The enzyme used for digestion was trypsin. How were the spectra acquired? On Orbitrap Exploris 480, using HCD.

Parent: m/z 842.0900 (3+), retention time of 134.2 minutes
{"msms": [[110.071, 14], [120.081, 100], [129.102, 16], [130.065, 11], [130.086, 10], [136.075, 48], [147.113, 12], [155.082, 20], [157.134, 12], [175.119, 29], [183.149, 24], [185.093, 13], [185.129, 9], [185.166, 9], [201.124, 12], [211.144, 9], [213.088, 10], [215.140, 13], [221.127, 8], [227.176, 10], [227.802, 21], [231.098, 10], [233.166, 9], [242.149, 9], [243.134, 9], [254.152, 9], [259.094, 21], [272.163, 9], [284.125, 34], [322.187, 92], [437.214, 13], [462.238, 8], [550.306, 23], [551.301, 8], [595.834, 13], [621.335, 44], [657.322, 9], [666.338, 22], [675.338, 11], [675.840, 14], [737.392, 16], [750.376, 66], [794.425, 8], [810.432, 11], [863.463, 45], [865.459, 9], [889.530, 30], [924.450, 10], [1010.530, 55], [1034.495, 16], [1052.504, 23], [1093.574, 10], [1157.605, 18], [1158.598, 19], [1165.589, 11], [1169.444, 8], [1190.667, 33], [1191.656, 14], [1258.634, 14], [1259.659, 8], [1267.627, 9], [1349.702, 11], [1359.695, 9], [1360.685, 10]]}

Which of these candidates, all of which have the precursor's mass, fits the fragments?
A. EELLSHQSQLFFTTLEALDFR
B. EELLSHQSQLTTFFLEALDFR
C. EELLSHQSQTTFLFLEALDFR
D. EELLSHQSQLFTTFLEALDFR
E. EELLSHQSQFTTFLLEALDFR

Candidate B: EELLSHQSQLTTFFLEALDFR. Matched b and y ions per candidate: 12 for A, 15 for B, 11 for C, 13 for D and 10 for E.

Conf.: 90%
Peak identities: 120.08 -> F immonium; 322.19 -> y2; 750.38 -> y6; 1010.53 -> y8; 863.46 -> y7; 621.34 -> y5; 175.12 -> y1; 1052.50 -> b9; 550.31 -> y4; 259.09 -> b2; 1158.60 -> y9 isotope; 1157.61 -> y9; 1034.50 -> b9-H2O; 1258.63 -> y10; 675.84 -> b12-NH3++; 110.07 -> H immonium; 215.14 -> int. LT; 437.21 -> y3; 201.12 -> int. LS; 157.13 -> int. AL-CO; 675.34 -> b12-H2O++; 1165.59 -> b10; 231.10 -> a2; 924.45 -> b8; 227.18 -> int. LL; 243.13 -> int. EL; 242.15 -> int. QL; 1359.70 -> y11; 185.13 -> int. AL